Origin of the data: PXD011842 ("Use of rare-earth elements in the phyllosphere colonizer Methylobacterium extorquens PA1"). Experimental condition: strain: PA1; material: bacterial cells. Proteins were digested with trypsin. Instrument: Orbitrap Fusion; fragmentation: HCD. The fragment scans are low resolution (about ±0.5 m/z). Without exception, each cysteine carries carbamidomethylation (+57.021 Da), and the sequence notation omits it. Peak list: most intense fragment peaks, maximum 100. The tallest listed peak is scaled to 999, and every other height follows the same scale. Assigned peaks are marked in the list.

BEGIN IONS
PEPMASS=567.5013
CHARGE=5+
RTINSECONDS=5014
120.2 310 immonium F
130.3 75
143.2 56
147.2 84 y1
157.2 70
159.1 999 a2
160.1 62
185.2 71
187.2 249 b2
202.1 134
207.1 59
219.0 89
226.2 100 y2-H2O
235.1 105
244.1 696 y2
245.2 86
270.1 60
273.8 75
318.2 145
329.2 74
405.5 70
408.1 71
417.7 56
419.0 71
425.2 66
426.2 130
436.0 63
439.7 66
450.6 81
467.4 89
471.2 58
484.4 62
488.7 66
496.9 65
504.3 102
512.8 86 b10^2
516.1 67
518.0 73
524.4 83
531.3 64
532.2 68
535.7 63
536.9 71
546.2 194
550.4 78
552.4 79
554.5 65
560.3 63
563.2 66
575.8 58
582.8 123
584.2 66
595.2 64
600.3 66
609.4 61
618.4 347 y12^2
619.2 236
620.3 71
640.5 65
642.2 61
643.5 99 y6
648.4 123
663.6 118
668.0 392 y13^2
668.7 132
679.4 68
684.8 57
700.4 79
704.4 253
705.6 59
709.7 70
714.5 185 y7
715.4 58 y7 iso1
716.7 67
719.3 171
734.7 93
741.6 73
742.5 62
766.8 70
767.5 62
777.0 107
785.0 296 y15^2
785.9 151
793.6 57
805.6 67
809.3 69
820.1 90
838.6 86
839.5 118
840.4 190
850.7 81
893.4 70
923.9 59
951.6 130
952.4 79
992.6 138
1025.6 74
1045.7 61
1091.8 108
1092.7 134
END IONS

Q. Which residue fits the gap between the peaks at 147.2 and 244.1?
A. Observed difference: 96.9. Matching residue: proline (P). Residue mass: 97.1.

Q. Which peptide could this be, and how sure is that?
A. SVSNIPHAFAIQSFVAELAHAAGRDPK
P(correct): 0.99

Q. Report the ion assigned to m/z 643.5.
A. m/z 643.5 corresponds to y6, i.e. the last 6 residues (AGRDPK), charge 1+.

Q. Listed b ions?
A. b2 and b10.

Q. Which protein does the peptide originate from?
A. Xanthine dehydrogenase family protein molybdopterin-binding subunit (KEC54_26000, A0AAX3WDQ1), residues 551 to 577; number of other genes with the same peptide: 2.